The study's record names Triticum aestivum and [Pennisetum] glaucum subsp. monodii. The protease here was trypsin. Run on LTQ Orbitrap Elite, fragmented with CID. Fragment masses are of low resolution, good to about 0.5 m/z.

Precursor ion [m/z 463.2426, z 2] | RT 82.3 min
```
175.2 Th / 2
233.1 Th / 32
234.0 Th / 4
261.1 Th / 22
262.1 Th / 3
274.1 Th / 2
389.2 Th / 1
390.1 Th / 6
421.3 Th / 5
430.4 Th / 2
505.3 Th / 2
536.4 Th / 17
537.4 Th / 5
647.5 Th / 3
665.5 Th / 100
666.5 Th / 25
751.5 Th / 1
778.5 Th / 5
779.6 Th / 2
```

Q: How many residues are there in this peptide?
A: It contains 7 residues.

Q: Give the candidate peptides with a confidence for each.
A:
- FLEDFVR (confident, 99%)

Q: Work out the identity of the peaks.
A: 175.2 [y1]; 233.1 [a2]; 261.1 [b2]; 421.3 [y3]; 505.3 [b4]; 536.4 [y4]; 537.4 [y4 13C]; 647.5 [y5-H2O]; 665.5 [y5]; 666.5 [y5 13C]; 751.5 [b6]; 778.5 [y6]; 779.6 [y6 13C]